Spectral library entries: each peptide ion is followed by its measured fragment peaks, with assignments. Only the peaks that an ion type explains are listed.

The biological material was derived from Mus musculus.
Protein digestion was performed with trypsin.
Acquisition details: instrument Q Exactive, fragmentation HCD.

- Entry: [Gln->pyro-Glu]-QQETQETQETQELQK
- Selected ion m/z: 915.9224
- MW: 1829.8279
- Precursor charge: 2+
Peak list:
129.103 <115> y1-H2O
130.087 <101> y1-NH3
147.113 <193> y1
212.104 <91> a2
213.088 <135> internal-ET-H2O
230.115 <219> internal-TQ
231.098 <36> internal-ET
240.099 <537> b2
257.162 <106> y2-H2O
258.109 <209> internal-QE
258.146 <166> y2-NH3
275.172 <242> y2
341.147 <253> a3
352.116 <38> b3-NH3
359.157 <361> internal-QET
369.142 <350> b3
388.256 <260> y3
442.197 <51> a4
452.180 <474> b4-H2O
470.190 <563> b4
487.217 <119> internal-QETQ
488.203 <44> internal-ETQE
517.300 <336> y4
580.236 <279> b5-H2O
581.228 <40> b5-NH3
598.248 <246> b5
628.330 <51> y5-NH3
645.361 <231> y5
672.326 <132> y11-H2O²⁺
709.281 <103> b6-H2O
722.845 <36> y12-H2O²⁺
727.290 <458> b6
746.405 <595> y6
810.328 <135> b7-H2O
828.341 <162> b7
875.448 <484> y7
985.506 <45> y8-H2O
986.485 <192> y8-NH3
1003.508 <352> y8
1085.443 <124> b9
1087.538 <46> y9-NH3
1104.557 <1000> y9
1215.593 <186> y10-H2O
1233.599 <667> y10
1361.658 <163> y11
1462.715 <39> y12
$$$$
Reliability: firm, 99%

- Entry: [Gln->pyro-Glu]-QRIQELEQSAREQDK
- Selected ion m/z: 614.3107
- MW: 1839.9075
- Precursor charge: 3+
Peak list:
129.103 <395> y1-H2O
130.087 <348> y1-NH3
147.113 <406> y1
262.139 <189> y2
268.140 <91> b2
319.667 <106> b5²⁺
472.729 <128> y8-NH3²⁺
481.239 <157> y8²⁺
509.284 <137> b4
545.760 <83> y9²⁺
602.303 <109> y10²⁺
608.308 <290> prec-H2O³⁺
608.637 <496> prec-NH3³⁺
610.330 <84> a5
638.327 <615> b5
661.847 <141> b11²⁺
726.365 <151> b12²⁺
751.413 <308> b6
787.393 <79> y13²⁺
790.395 <234> b13²⁺
816.383 <90> y7-NH3
833.411 <307> y7
847.910 <1000> b14²⁺
880.454 <419> b7
944.442 <123> y8-NH3
961.473 <157> y8
1090.514 <94> y9
$$$$
Reliability: firm, 99%

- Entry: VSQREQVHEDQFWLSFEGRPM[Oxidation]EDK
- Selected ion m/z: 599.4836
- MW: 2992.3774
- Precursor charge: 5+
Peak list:
262.140 <148> y2
424.701 <99> y7²⁺
489.223 <184> y8²⁺
530.759 <112> y9-CH4SO²⁺
547.275 <112> b9²⁺
562.756 <328> y9²⁺
574.274 <350> y10-CH4SO²⁺
604.787 <311> b10²⁺
606.272 <1000> y10²⁺
630.818 <180> y11-CH4SO²⁺
654.306 <104> y11-NH3²⁺
662.812 <541> y11²⁺
668.818 <938> b11²⁺
733.841 <105> b12-NH3²⁺
742.352 <878> b12²⁺
835.391 <265> b13²⁺
964.498 <138> b8
$$$$
Reliability: firm, 99%

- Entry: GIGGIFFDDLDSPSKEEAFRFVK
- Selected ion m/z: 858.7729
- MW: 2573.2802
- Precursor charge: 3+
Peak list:
200.140 <36> a3
228.135 <164> b3
246.182 <105> y2
257.162 <98> a4
267.149 <32> b4-H2O
285.157 <287> b4
370.246 <312> a5
398.242 <70> b5
669.366 <68> y11²⁺
712.885 <156> y12²⁺
770.396 <73> y13²⁺
802.074 <34> y21³⁺
826.932 <149> y14²⁺
884.450 <175> y15²⁺
941.964 <323> y16²⁺
1015.499 <517> y17²⁺
1080.026 <68> y18-H2O²⁺
1089.036 <1000> y18²⁺
1145.585 <90> y19²⁺
1174.093 <105> y20²⁺
1193.601 <78> y21-H2O²⁺
1202.601 <440> y21²⁺
1337.730 <83> y11
1338.730 <86> y11+i
1424.764 <98> y12
$$$$
Reliability: good, 90%